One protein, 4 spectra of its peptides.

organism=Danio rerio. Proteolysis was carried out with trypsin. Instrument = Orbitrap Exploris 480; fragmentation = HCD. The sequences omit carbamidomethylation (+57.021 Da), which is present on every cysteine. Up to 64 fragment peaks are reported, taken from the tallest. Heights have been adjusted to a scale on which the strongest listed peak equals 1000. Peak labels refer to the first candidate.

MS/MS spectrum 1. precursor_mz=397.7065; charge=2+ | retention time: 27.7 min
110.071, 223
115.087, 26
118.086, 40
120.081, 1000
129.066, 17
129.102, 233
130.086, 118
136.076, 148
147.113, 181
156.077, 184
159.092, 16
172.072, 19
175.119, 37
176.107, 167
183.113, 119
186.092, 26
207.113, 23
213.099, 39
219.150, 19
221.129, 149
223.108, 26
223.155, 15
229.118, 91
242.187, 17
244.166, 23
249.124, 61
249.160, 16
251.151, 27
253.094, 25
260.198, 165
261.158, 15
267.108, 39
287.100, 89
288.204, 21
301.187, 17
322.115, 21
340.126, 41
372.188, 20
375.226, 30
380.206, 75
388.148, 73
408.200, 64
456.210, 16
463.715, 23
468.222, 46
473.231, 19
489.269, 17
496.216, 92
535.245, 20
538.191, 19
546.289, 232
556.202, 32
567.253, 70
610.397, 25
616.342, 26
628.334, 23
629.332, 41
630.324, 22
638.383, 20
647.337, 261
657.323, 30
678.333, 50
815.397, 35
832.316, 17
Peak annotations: 147.113 -> y1 +K | 260.198 -> y2 +L | 375.226 -> y3 +D | 489.269 -> y4 +N | 546.289 -> y5 +G | 647.337 -> y6 +T | 249.124 -> b2 +FT | 129.102 -> y1-H2O | 130.086 -> y1-NH3 | 242.187 -> y2-H2O | 629.332 -> y6-H2O | 221.129 -> a2 | 172.072 -> int GN | 229.118 -> int DL | 287.100 -> int GND | 388.148 -> int TGND | 120.081 -> imm F
Assignment: FTGNDLK
Confidence: 99%

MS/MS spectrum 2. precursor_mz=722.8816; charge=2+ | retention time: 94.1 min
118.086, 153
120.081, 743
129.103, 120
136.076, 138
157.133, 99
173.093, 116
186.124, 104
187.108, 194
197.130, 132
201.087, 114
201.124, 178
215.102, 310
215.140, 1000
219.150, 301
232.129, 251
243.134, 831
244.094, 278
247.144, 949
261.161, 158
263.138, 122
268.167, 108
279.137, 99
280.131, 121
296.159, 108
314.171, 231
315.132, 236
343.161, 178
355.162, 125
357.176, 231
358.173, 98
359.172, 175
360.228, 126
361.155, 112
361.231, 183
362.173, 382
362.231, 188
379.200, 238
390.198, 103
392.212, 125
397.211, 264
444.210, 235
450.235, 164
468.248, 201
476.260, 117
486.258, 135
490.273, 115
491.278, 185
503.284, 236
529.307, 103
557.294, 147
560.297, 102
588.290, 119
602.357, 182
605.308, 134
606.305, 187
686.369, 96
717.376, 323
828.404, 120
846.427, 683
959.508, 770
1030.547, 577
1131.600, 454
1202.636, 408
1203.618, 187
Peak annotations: 503.284 -> y4 | 602.357 -> y5 +V | 717.376 -> y6 +D | 846.427 -> y7 +E | 959.508 -> y8 +I | 1030.547 -> y9 +A | 1131.600 -> y10 +T | 1202.636 -> y11 +A | 243.134 -> b2 +EL | 314.171 -> b3 +A | 486.258 -> b5 +TA | 129.103 -> y1-H2O | 828.404 -> y7-H2O | 557.294 -> y10-H2O(2+) | 296.159 -> b3-H2O | 397.211 -> b4-H2O | 468.248 -> b5-H2O | 215.140 -> a2 | 173.093 -> int AT | 187.108 -> int DV-CO | 215.102 -> int DV | 244.094 -> int NE | 343.161 -> int VNE | 357.176 -> int NEL
Assignment: ELATAIEDVNELK
Confidence: 99%

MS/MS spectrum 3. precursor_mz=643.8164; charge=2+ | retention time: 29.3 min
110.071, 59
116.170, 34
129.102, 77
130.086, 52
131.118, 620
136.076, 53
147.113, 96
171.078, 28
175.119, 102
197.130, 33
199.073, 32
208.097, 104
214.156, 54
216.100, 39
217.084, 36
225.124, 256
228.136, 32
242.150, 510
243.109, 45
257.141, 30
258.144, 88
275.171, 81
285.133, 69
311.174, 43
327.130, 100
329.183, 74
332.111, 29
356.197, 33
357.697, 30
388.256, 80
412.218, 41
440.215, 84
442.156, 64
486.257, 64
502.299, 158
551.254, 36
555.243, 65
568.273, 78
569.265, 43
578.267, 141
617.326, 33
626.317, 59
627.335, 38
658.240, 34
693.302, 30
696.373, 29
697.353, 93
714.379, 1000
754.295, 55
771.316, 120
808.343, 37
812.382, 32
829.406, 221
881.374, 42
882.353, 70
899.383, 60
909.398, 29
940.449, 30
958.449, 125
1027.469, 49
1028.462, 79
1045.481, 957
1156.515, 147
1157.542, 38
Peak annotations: 147.113 -> y1 +K | 275.171 -> y2 +Q | 388.256 -> y3 +L | 502.299 -> y4 +N | 617.326 -> y5 +D | 714.379 -> y6 +P | 357.697 -> y6(2+) | 829.406 -> y7 +D | 958.449 -> y8 +E | 1045.481 -> y9 +S | 242.150 -> b2 +LQ | 329.183 -> b3 +S | 899.383 -> b8 | 129.102 -> y1-H2O | 130.086 -> y1-NH3 | 258.144 -> y2-NH3 | 696.373 -> y6-H2O | 697.353 -> y6-NH3 | 812.382 -> y7-NH3 | 1027.469 -> y9-H2O | 1028.462 -> y9-NH3 | 1156.515 -> y10-NH3 | 578.267 -> y10-H2O(2+) | 225.124 -> b2-NH3 | 311.174 -> b3-H2O | 440.215 -> b4-H2O | 555.243 -> b5-H2O | 882.353 -> b8-NH3 | 214.156 -> a2 | 199.073 -> int SE-H2O | 216.100 -> int QS | 217.084 -> int SE | 228.136 -> int NL | 327.130 -> int PDN | 332.111 -> int SED | 442.156 -> int DPDN | 568.273 -> int PDNLQ
Assignment: LQSEDPDNLQK
Confidence: 99%

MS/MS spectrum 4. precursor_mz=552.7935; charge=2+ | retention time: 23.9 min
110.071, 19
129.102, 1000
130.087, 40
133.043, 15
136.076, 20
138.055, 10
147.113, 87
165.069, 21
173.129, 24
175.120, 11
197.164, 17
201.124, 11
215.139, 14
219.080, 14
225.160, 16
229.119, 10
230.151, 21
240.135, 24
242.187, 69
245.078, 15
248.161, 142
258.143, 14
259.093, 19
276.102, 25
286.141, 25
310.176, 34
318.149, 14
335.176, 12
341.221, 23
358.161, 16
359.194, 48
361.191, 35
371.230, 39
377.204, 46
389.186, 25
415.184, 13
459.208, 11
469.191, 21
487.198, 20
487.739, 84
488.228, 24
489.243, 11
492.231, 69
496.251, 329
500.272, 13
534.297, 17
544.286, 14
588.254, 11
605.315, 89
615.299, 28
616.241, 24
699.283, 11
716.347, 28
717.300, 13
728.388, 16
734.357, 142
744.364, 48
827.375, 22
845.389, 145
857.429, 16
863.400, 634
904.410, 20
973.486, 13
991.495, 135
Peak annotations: 147.113 -> y1 +K | 248.161 -> y2 +T | 377.204 -> y3 +E | 492.231 -> y4 +D | 605.315 -> y5 +L | 734.357 -> y6 +E | 863.400 -> y7 +E | 991.495 -> y8 +K | 496.251 -> y8(2+) | 242.187 -> b2 +IK | 371.230 -> b3 +E | 500.272 -> b4 +E | 728.388 -> b6 +LD | 857.429 -> b7 +E | 129.102 -> y1-H2O | 130.087 -> y1-NH3 | 230.151 -> y2-H2O | 359.194 -> y3-H2O | 716.347 -> y6-H2O | 845.389 -> y7-H2O | 973.486 -> y8-H2O | 487.739 -> y8-NH3(2+) | 225.160 -> b2-NH3 | 544.286 -> precursor-NH3(2+) | 201.124 -> int LD-CO | 229.119 -> int LD | 240.135 -> int KE-H2O | 245.078 -> int DE | 258.143 -> int KE | 259.093 -> int EE | 358.161 -> int ELD | 459.208 -> int LDET
Assignment: IKEELDETK
Confidence: 99%

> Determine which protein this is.
Uncharacterized protein si:ch211-14a17.10 isoform X1 (si:ch211-14a17.10, A0AC58HQF3).

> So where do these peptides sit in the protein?
LQSEDPDNLQK (478-488), ELATAIEDVNELK (560-572), IKEELDETK (1134-1142), FTGNDLK (1303-1309).

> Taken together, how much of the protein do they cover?
3%, that is 40 of 1344 residues.